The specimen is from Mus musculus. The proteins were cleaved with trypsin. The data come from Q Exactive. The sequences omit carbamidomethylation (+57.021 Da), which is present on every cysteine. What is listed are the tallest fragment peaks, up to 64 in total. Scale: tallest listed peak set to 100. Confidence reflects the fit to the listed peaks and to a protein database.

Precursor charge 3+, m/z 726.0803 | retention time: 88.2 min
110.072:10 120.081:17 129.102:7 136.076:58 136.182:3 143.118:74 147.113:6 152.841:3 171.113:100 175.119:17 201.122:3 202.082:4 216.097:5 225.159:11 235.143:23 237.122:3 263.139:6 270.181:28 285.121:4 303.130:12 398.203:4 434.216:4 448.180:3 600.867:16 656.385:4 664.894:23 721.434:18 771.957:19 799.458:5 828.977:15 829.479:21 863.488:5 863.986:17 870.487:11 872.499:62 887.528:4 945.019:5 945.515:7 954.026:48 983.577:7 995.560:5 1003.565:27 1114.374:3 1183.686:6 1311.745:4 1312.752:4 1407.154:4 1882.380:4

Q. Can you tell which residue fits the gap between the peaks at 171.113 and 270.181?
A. Taking the difference yields 99.068, in agreement with valine (V), residue mass 99.068.

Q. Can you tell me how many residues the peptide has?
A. Peptide length = 20 residues.

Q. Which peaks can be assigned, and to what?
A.
| m/z | ion |
|---|---|
| 175.119 | y1 +R |
| 434.216 | y4 +AMG |
| 887.528 | y8 |
| 600.867 | y11(2+) +SII |
| 664.894 | y12(2+) +Q |
| 721.434 | y13(2+) +I |
| 771.957 | y14(2+) +T |
| 828.977 | y15(2+) +N |
| 872.499 | y16(2+) +S |
| 954.026 | y17(2+) +Y |
| 1003.565 | y18(2+) +V |
| 171.113 | b2 +AV |
| 270.181 | b3 +V |
| 799.458 | y7-17 |
| 870.487 | y8-17 |
| 983.577 | y9-17 |
| 1183.686 | y11-17 |
| 1311.745 | y12-17 |
| 656.385 | y12-17(2+) |
| 863.986 | y16-17(2+) |
| 945.019 | y17-18(2+) |
| 945.515 | y17-17(2+) |
| 863.488 | b16-17(2+) |
| 143.118 | a2 |
| 201.122 | int(SI) |
| 202.082 | int(SN) |
| 216.097 | int(NT) |
| 235.143 | int(VY-28) |
| 263.139 | int(VY) |
| 285.121 | int(SNT-18) |
| 303.130 | int(SNT) |
| 136.076 | Imm-Y |
| 829.479 | y15(2+) 13C |
| 1312.752 | y12-17 13C |

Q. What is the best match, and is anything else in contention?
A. AVVYSNTIQSIIAIIRAMGR
Probability correct: 0.99

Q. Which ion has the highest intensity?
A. The ion b2 gives the peak at m/z 171.113; it corresponds to the first 2 residues (AV), charge 1+.

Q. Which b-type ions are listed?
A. b2 and b3.